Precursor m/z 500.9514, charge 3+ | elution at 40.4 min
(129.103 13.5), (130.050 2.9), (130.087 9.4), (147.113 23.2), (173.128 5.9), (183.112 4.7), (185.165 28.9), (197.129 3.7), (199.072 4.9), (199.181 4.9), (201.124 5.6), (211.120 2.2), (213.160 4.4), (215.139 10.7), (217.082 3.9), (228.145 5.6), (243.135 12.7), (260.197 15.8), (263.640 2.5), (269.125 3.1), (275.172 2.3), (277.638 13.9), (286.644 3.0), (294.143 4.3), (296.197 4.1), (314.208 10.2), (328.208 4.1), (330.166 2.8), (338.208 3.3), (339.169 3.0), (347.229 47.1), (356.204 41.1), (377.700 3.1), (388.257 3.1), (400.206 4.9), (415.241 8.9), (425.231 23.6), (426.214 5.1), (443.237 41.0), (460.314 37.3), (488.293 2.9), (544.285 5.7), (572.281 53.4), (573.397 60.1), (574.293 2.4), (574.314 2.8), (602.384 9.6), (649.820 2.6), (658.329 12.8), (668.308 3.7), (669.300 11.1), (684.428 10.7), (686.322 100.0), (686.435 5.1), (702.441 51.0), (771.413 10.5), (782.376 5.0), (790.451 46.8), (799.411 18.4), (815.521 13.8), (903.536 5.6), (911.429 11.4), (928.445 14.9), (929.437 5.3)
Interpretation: RAQSENLELLSLK
Estimated probability: 0.99
Not ruled out: none
Modified residues: none; Monoisotopic mass: 1499.8308 Da; Precursor mass error: +1.1 ppm; Share of listed intensity explained: 83%; Protein match: Hyccin (HYCC1, Q9BYI3); Residues: 412-424; Organism: Homo sapiens; Order not fixed by the main ion series: R1-A2
Ions assigned: 129.103 -> y1-H2O; 130.087 -> y1-NH3; 147.113 -> y1; 173.128 -> LS-CO internal; 183.112 -> LS-H2O internal; 199.072 -> SE-H2O internal; 201.124 -> LS internal; 211.120 -> b2-NH3; 215.139 -> LE-CO internal; 217.082 -> SE internal; 228.145 -> b2; 243.135 -> LE internal; 260.197 -> y2; 277.638 -> b5-H2O^2; 286.644 -> b5^2; 296.197 -> LLS-H2O internal; 314.208 -> LLS internal; 328.208 -> a3; 347.229 -> y3; 356.204 -> b3; 400.206 -> b7^2; 415.241 -> a4; 425.231 -> b4-H2O; 426.214 -> b4-NH3; 443.237 -> b4; 460.314 -> y4; 544.285 -> a5; 572.281 -> b5; 573.397 -> y5; 658.329 -> a6; 668.308 -> b6-H2O; 669.300 -> b6-NH3; 684.428 -> y6-H2O; 686.322 -> b6; 702.441 -> y6; 771.413 -> a7; 782.376 -> b7-NH3; 799.411 -> b7; 815.521 -> y7; 911.429 -> b8-NH3; 928.445 -> b8

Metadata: The sample comes from Homo sapiens. The spectra were recorded with HCD fragmentation.